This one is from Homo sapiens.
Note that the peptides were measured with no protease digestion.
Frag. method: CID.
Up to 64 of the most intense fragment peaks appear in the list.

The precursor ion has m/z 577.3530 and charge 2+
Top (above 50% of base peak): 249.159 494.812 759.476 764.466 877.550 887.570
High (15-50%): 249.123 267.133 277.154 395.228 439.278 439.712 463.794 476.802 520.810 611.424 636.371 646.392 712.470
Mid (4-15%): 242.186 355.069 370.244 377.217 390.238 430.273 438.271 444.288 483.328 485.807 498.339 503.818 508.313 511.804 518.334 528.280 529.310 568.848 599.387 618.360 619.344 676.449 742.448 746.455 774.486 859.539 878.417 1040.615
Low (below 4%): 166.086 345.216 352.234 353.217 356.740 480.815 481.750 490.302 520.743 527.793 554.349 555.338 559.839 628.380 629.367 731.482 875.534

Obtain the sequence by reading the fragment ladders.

Precursor m/z = 577.3530, charge = 2+, neutral mass = 1152.691 Da.

Reading from the C-terminal end, the y series starts at water plus a proton (19.018):
y1 166.086: +147.068 = F
y2 267.133: +101.047 = T
y3 395.228: +128.095 = K
y4 508.313: +113.085 = L/I
y5 636.371: +128.058 = Q
y6 764.466: +128.095 = K
y7 877.550: +113.084 = L/I
y8 1040.615: +163.065 = Y
End of the y ladder to MH+: 113.08 = L/I

The b ladder begins at 1.007 (a proton) and is read from the N-terminus:
b2 277.154: +276.147 = possibly L/I + Y (order not shown)
b3 390.238: +113.084 = L/I
b4 518.334: +128.096 = K
b5 646.392: +128.058 = Q
b6 759.476: +113.084 = L/I
b7 887.570: +128.094 = K
Subtract the last b ion from the whole peptide (MH+, less water): 248.12 = possibly F + T (order not shown)

The matched sequence, IYIKQIKTF, has a theoretical mass of 1152.691 Da. Telling L from I takes more than these masses.

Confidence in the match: 0.99
Labelled peaks: y1+ 166.086, internal IK 242.186, y2-H2O+ 249.123, a2+ 249.159, y2+ 267.133, b2+ 277.154, internal IKQ 370.244, y3-H2O+ 377.217, b3+ 390.238, y3+ 395.228, y7-H2O++ 430.273, y7++ 439.278, b7++ 444.288, internal IKQI 483.328, b8-H2O++ 485.807, y4-H2O+ 490.302, b8++ 494.812, internal KQIK 498.339, y4+ 508.313, y8-H2O++ 511.804, b4+ 518.334, y8++ 520.810, y5-H2O+ 618.360, y5-NH3+ 619.344, b5-H2O+ 628.380, b5-NH3+ 629.367, y5+ 636.371, b5+ 646.392, a6+ 731.482, b6-NH3+ 742.448, y6-H2O+ 746.455, b6+ 759.476, y6+ 764.466, y7-H2O+ 859.539, y7+ 877.550, b7+ 887.570, y8+ 1040.615